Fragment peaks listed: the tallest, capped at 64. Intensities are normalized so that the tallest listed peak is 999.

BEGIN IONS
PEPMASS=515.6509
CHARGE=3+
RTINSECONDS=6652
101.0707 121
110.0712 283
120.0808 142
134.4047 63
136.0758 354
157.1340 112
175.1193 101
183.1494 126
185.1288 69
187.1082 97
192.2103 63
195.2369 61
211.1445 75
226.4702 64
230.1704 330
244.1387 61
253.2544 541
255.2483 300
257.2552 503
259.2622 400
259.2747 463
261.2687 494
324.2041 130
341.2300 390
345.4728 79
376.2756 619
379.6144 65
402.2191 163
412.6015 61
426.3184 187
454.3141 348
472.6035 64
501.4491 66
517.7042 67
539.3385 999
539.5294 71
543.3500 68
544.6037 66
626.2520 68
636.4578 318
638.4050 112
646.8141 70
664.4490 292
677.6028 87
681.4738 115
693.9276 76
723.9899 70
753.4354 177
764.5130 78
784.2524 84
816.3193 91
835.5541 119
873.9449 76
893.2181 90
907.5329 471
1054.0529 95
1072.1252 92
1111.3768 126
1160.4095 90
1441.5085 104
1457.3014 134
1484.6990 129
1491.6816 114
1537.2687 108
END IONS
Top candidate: ALRLPLQDVYK(tmt) (0.99)
Chemical formula: C69[13C]4H122N17[15N]O18 | Monoisotopic mass: 1543.9289 Da | Error: +1.3 ppm | Backbone bonds with an ion: 8 of 10 | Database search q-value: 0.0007 | Source protein: Elongation factor 1-alpha (EF1-alpha, Q6BD10) | Position in protein: 245-255 | Order not shown by the fragments: A1-L2, P5-L6
Explained peaks: 101.0707 (imm(Q)), 136.0758 (imm(Y)), 157.1340 (a2), 185.1288 (b2), 230.1704 (tag ion), 324.2041 (b3-NH3), 341.2300 (b3), 376.2756 (y1), 426.3184 (a4), 454.3141 (b4), 539.3385 (y2), 636.4578 (a6), 638.4050 (y3), 664.4490 (b6), 753.4354 (y4), 907.5329 (b8)

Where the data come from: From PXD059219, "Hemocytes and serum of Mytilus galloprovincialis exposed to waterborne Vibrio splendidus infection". In terms of species, the sample is from Mytilus galloprovincialis. The sample: run type: fraction series; material: hemocytes; tmt mix: 5 control and 5 Vibrio splendidus infected pools; fraction: high pH fraction 6. Peptides were generated by digestion with trypsin. Instrument for these spectra: LTQ Orbitrap Elite.